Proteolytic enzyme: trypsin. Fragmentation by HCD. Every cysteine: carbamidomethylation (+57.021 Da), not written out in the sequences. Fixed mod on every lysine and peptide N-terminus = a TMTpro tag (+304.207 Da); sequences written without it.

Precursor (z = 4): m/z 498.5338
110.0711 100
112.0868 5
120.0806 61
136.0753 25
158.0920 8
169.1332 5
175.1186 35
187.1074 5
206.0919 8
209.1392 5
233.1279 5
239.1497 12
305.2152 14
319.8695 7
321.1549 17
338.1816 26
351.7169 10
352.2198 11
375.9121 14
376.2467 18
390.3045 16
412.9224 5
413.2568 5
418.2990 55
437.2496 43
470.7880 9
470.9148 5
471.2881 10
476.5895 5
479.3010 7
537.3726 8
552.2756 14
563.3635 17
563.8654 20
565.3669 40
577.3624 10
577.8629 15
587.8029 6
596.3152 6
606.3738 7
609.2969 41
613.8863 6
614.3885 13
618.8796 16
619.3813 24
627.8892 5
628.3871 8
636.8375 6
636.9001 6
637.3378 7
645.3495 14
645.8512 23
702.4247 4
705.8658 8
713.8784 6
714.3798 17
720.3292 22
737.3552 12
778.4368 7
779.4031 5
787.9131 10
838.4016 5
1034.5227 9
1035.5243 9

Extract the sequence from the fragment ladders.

The precursor at m/z 498.5338, charge 4+, has a neutral mass of 1990.106 Da.

y fragments, read from the C-terminus, starting with one water and one proton (19.018):
y1 175.1186: +156.1008 = R
y2 338.1816: +163.0630 = Y
y3 437.2496: +99.0680 = V
y4 552.2756: +115.0260 = D
y5 609.2969: +57.0213 = G
y6 737.3552: +128.0583 = Q
y7 838.4016: +101.0464 = T
y9 1034.5227: +196.1211 = a mass that would fit P + V
Spacing between the final y ion and MH+: 956.59 = a gap (residues unknown)

The b series is read from the N-terminus and starts from a proton (1.007):
b1 418.2990: +417.2917 = L/I with the terminal +304.21
b2 565.3669: +147.0679 = F
b3 702.4247: +137.0578 = H

b 702.4247 plus y 1034.5227 differs from the neutral mass plus two protons by 255.17 = a mass that would fit R + V

Together the steps give LFH<255.17><196.1211>TQGDVYR, with each open stretch written as its mass. Any L could be I.

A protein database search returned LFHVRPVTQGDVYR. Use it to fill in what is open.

255.17 Da is VR, whose residues add up to 255.170.
196.1211 Da is PV, whose residues add up to 196.121.
Calculated mass 1990.107 Da; observed 1990.106 Da.

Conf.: 0.99
Peak labels: 110.0711 -> imm. H | 112.0868 -> imm. R-17 | 120.0806 -> imm. F | 136.0753 -> imm. Y | 158.0920 -> y1-17 | 175.1186 -> y1 | 305.2152 -> intact tag | 319.8695 -> b5^3 | 321.1549 -> y2-17 | 338.1816 -> y2 | 351.7169 -> b3^2 | 352.2198 -> b6^3 | 390.3045 -> a1 | 418.2990 -> b1 | 437.2496 -> y3 | 470.7880 -> b5-17^2 | 471.2881 -> b5-17^2 13C | 479.3010 -> b5^2 | 537.3726 -> a2 | 552.2756 -> y4 | 565.3669 -> b2 | 577.3624 -> b7^2 | 609.2969 -> y5 | 618.8796 -> b8-18^2 | 627.8892 -> b8^2 | 636.8375 -> y11-17^2 | 637.3378 -> y11-17^2 13C | 645.3495 -> y11^2 | 702.4247 -> b3 | 713.8784 -> y12^2 | 720.3292 -> y6-17 | 737.3552 -> y6 | 838.4016 -> y7 | 1034.5227 -> y9 | 1035.5243 -> y9 13C